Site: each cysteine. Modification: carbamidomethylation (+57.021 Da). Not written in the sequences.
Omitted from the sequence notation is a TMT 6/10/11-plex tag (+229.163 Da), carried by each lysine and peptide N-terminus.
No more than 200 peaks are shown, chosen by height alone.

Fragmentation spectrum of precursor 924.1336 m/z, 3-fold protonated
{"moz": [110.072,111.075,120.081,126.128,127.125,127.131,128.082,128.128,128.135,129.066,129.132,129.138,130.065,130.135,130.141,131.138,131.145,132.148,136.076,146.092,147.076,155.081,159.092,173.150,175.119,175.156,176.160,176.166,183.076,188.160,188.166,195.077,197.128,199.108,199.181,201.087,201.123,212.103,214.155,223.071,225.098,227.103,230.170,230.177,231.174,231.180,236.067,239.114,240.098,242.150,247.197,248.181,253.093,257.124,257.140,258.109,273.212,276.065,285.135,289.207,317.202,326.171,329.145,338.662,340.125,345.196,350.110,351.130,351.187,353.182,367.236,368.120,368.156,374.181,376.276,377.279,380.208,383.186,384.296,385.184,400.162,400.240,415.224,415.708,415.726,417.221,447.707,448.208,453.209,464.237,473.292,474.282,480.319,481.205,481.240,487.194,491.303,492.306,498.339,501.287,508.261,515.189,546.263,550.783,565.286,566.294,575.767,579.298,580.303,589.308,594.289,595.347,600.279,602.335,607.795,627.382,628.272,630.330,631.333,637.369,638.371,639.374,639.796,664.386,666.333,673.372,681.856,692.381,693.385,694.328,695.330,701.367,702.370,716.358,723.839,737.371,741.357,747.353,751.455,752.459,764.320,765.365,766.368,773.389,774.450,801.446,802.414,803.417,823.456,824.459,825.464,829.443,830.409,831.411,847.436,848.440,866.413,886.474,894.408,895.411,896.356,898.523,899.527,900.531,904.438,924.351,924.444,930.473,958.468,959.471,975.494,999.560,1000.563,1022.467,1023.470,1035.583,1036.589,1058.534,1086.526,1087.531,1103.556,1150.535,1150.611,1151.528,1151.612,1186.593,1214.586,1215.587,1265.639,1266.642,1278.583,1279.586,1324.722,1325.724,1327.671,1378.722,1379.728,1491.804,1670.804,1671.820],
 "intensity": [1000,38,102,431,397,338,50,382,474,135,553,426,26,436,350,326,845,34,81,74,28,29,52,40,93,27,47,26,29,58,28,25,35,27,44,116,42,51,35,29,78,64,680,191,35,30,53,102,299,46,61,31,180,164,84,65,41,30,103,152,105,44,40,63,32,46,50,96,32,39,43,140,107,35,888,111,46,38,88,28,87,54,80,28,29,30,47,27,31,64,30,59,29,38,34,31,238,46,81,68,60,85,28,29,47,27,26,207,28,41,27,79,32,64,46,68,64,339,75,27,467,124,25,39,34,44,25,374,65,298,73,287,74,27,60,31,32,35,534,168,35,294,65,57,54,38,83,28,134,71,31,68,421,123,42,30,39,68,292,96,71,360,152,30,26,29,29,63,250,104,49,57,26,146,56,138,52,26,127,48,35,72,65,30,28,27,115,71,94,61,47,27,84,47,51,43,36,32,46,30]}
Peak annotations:
immonium H 110.072
reporter 131.145
cleaved tag 230.170
reporter 129.132
reporter 128.135
reporter 130.135
reporter 126.128
reporter 129.138
reporter 127.125
reporter 128.128
b4 692.381
reporter 130.141
reporter 127.131
reporter 131.138
b3 579.298
a1 317.202
y1 175.119
y11 1324.722
immonium Y 136.076
b5++ 415.224
b5 829.443
y7 886.474
b4 iso1 693.385
b2 508.261
b12++ 723.839
y6 773.389
y8 999.560
y11 iso1 1325.724
b1 345.196
a4 664.386
immonium H iso1 111.075
a5 801.446
cleaved tag iso1 231.174
reporter iso1 132.148
y3 417.221
b8++ 550.783
b5++ iso1 415.726
y4 546.263
b3 iso1 580.303
y8 iso1 1000.563
Peptide call: DYALHVGDGSSDPEVLLNIENQR, 0.98
Modified residues: only the fixed ones | Monoisotopic mass: 2769.3772 Da | Error: +0.6 ppm | Cleavages seen: 13 of 22 | Protein's organism: Homo sapiens | Order not shown by the fragments: V6-D8, G9-D12, P13-V15, N18-I19, N21-Q22

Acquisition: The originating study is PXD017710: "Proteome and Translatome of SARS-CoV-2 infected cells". The specimen is from Homo sapiens. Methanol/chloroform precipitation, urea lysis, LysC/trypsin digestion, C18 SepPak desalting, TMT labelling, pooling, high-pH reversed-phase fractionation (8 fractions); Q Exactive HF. Experimental condition: run type: fraction series; material: cells; fraction: 3. For digestion, trypsin was used. Instrument = Q Exactive HF; fragmentation = HCD.